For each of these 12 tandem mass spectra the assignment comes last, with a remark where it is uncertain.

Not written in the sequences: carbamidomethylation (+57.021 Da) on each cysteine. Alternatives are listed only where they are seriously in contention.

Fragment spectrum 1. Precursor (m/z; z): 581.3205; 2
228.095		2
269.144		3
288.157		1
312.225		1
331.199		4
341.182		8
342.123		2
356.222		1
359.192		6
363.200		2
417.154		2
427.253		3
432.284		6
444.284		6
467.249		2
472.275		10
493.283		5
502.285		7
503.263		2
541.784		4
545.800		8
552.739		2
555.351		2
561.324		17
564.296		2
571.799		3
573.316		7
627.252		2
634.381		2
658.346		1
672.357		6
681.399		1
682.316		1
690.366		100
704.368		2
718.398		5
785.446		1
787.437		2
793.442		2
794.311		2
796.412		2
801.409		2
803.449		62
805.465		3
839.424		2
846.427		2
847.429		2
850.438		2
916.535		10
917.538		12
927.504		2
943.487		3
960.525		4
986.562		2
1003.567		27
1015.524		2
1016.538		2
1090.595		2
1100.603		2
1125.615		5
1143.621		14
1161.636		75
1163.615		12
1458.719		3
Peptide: ASSLIEEAK[+86.0368]K, 85%
Peaks accounted for:
b3-H2O	228.095
int(SSL)	288.157
a4	331.199
b4-H2O	341.182
b4	359.192
y3	432.284
a5	444.284
b5	472.275
y8-H2O++	493.283
y8++	502.285
y9++	545.800
y4	561.324
y5-H2O	672.357
y5	690.366
y6-H2O	785.446
y6	803.449
y7	916.535
y8	1003.567
b9	1015.524
y9	1090.595
p	1161.636

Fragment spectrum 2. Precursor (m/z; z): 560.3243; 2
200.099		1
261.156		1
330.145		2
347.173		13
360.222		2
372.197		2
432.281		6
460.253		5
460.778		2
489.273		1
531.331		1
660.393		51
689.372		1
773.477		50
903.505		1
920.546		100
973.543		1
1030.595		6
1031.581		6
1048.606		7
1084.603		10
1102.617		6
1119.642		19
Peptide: AQFLVEK[+86.0368]AK, 85%
Peaks accounted for:
b3-NH3	330.145
b3	347.173
y3	432.281
b4	460.253
y7++	460.778
int(FLVE)	489.273
y5	660.393
y6	773.477
y7	920.546
b8	973.543
y8-H2O	1030.595
y8-NH3	1031.581
y8	1048.606
p	1119.642

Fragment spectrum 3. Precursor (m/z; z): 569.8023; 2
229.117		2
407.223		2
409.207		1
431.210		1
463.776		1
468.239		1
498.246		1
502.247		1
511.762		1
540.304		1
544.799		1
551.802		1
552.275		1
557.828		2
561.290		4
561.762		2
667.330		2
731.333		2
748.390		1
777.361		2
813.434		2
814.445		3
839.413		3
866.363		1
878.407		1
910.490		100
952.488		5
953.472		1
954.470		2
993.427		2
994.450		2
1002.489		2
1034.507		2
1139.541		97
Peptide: not identified

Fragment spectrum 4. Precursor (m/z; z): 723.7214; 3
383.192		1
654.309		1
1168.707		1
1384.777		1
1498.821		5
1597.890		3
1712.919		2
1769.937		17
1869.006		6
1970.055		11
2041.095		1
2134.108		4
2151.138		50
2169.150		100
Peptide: QATVGDVNTDRPGLLDLK[+72.0211]GK, 35%
Peaks accounted for:
b4-NH3	383.192
b7-NH3	654.309
y10	1168.707
y12	1384.777
y13	1498.821
y14	1597.890
y15	1712.919
y16	1769.937
y17	1869.006
y18	1970.055
y19	2041.095
p	2169.150

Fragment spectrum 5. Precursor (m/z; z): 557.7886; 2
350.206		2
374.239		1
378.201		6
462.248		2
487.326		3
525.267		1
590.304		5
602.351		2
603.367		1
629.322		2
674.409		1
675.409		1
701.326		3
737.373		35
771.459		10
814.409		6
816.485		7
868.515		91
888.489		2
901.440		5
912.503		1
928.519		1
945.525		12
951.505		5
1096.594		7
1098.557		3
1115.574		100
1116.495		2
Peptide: YK[+86.0368]FQTWR, 90%
Peaks accounted for:
a2	350.206
b2	378.201
y3	462.248
b3	525.267
y4	590.304
y5	737.373
y6	951.505

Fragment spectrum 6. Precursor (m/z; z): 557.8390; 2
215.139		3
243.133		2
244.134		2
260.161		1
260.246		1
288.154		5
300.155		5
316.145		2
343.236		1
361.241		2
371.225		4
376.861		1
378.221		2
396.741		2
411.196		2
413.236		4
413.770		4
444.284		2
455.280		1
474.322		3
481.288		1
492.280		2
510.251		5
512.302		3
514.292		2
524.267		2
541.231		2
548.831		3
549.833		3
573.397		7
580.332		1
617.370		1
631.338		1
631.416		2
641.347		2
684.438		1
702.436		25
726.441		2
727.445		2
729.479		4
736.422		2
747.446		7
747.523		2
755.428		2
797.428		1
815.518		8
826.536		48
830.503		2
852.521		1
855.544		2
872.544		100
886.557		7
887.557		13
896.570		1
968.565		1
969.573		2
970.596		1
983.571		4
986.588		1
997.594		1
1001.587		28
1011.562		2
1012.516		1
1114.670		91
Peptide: IEGLEVLK[+86.0368]K, 90%
Peaks accounted for:
a2	215.139
b2	243.133
b3	300.155
y2	361.241
b4	413.236
y3	474.322
b5-H2O	524.267
p-H2O++	548.831
y4	573.397
b6	641.347
y5-H2O	684.438
y5	702.436
b7-H2O	736.422
y6	815.518
y7	872.544
b8	968.565
y8-H2O	983.571
y8	1001.587
p	1114.670

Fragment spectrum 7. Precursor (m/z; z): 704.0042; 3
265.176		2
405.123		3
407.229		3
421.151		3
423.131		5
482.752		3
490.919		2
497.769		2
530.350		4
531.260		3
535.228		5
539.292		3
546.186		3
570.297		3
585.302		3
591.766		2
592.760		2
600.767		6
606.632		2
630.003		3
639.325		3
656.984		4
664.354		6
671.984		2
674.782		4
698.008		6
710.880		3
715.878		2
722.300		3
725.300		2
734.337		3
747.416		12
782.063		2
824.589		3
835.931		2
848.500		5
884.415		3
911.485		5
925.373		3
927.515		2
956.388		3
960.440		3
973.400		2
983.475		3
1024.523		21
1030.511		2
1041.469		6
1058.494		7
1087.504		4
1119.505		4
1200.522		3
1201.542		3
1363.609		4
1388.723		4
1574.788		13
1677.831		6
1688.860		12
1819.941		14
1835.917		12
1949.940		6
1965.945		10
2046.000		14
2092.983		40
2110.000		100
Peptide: GSMM[+15.9949]LWHNLNYW[+31.9898]QLLR, 60% / GSM[+15.9949]MLWHNLNYW[+31.9898]QLLR, 30%
Peaks accounted for (first sequence):
y4++	265.176
b4-H2O	405.123
b4	423.131
b9-NH3++	535.228
b10-H2O++	591.766
b10++	600.767
p-H2O+++	698.008
b6	722.300
y5	747.416
y12-NH3++	835.931
b8-NH3	956.388
b8	973.400
y14++	983.475
y7	1024.523
b10	1200.522
b11	1363.609
y10	1388.723
y11	1574.788
y14	1965.945
p	2110.000

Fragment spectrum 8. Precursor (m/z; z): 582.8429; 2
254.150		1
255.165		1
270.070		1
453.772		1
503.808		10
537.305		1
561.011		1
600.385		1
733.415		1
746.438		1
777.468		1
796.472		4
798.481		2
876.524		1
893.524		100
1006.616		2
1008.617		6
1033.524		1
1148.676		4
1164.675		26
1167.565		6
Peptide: ASLPK[+86.0368]FFIR, 35%
Peaks accounted for:
b3-H2O	254.150
y7++	503.808
y5	796.472
y6	893.524
y7	1006.616
p	1164.675

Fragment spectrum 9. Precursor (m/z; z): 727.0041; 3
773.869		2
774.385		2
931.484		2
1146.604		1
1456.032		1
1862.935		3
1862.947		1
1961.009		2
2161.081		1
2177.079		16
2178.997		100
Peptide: no peptide assigned

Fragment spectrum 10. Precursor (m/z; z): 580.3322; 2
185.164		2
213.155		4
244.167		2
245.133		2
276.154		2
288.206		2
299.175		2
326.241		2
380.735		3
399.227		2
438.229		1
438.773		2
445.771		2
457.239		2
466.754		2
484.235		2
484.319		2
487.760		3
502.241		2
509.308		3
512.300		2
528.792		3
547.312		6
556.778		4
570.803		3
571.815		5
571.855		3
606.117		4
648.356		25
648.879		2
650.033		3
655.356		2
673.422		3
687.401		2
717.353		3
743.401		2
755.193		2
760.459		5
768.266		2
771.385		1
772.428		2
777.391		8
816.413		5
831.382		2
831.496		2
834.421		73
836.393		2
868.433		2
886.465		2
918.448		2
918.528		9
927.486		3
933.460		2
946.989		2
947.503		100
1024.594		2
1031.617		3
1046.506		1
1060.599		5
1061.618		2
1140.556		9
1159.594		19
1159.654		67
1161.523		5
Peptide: VLLGETGK[+86.0368]EK, 85%
Peaks accounted for:
a2	185.164
y2	276.154
b3	326.241
b5	512.300
y4	547.312
p-NH3++	571.815
y5	648.356
y6	777.391
y7-H2O	816.413
y7	834.421
y8	947.503
y9	1060.599
p	1159.654

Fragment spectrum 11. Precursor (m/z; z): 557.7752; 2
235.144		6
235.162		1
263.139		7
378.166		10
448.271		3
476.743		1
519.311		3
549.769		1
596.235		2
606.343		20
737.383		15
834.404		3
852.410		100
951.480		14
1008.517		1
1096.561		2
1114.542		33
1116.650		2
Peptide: YVDMSAK[+86.0368]SK, 85%
Peaks accounted for:
a2	235.144
b2	263.139
b3	378.166
y3	448.271
y4	519.311
b5	596.235
y5	606.343
y6	737.383
y7-H2O	834.404
y7	852.410
y8	951.480
p	1114.542

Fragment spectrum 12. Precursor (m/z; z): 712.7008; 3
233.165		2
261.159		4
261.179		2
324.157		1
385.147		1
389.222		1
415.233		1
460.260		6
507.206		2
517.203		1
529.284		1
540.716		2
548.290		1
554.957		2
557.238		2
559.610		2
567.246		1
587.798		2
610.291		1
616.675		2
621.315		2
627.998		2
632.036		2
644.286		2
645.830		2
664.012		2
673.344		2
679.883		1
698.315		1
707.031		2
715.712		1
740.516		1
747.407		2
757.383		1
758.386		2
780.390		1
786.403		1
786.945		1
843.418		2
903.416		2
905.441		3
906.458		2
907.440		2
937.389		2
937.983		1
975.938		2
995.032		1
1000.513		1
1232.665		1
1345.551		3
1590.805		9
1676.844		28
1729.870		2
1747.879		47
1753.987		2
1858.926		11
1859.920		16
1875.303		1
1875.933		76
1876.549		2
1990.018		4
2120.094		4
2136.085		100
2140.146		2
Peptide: FLQASEDLLK[+86.0368]EHYTDLK, 40%
Peaks accounted for:
a2	233.165
b2	261.159
b3	389.222
b4	460.260
b5-H2O	529.284
y5-H2O	621.315
p-NH3+++	707.031
y6-H2O	758.386
y12-H2O++	786.403
y7	905.441
y16++	995.032
b9-NH3	1000.513
y9	1232.665
y13	1676.844
y14-H2O	1729.870
y14	1747.879
y15-NH3	1858.926
y15-NH3 isotope	1859.920
y15	1875.933
b16	1990.018

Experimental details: The sample under study is from Mus musculus. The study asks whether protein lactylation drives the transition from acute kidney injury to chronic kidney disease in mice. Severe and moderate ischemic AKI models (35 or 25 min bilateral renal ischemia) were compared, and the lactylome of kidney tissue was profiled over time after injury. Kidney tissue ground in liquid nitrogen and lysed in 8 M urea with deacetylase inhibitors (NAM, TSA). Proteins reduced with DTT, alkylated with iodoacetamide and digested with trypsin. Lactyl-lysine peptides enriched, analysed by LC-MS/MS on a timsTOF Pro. The digest was prepared with trypsin. Mass spectrometer: timsTOF Pro. The peak lists were processed by MaxQuant, which moves fragments of known charge to their 1+ m/z.